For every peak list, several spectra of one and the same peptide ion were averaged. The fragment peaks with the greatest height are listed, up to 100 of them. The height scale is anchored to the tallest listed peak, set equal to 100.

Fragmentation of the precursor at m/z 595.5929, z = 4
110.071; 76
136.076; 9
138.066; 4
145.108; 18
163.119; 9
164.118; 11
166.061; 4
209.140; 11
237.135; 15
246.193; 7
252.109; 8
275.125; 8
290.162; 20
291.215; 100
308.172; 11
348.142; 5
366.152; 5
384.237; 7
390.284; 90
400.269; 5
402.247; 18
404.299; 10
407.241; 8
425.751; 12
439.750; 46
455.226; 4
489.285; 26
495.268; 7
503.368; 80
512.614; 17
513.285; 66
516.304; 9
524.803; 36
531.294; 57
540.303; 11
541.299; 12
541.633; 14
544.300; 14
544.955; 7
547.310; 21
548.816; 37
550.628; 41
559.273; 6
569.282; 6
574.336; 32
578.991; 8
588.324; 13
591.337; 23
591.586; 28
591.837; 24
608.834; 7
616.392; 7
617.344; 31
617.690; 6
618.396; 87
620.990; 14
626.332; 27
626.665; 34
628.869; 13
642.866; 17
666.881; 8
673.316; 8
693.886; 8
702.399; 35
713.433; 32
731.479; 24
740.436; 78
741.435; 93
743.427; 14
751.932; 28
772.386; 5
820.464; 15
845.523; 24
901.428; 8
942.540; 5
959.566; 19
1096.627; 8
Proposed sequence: (itraq4)-NGLTPLHVAVHHNNLDIVK(itraq4) (prob. 99%)
Modified residues: an iTRAQ 4-plex tag on the N-terminus and an iTRAQ 4-plex tag on K19
Calculated mass: 2378.3426 Da
Explained intensity: 57%
Labelled peaks: 110.071 = imm. H | 145.108 = cleaved tag | 209.140 = internal HV-CO | 237.135 = internal HV | 252.109 = internal HN | 275.125 = internal HH | 291.215 = y1 | 308.172 = internal HVA | 366.152 = internal HNN | 390.284 = y2 | 407.241 = internal HVAV | 503.368 = y3 | 540.303 = y8-NH3^2 | 547.310 = y13^3 | 548.816 = y8^2 | 591.337 = precursor-NH3^4 | 591.586 = precursor-NH3^4+i | 591.837 = precursor-NH3^4+2i | 608.834 = y9-NH3^2 | 617.344 = y9^2 | 618.396 = y4 | 626.332 = b16^3 | 626.665 = b16^3+i | 666.881 = y10^2 | 693.886 = y11-NH3^2 | 702.399 = y11^2 | 731.479 = y5 | 740.436 = b6 | 751.932 = y12^2 | 820.464 = y13^2 | 845.523 = y6 | 942.540 = y7-NH3 | 959.566 = y7 | 1096.627 = y8

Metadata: Sample origin: Plasmodium falciparum. The data were collected using HCD fragmentation.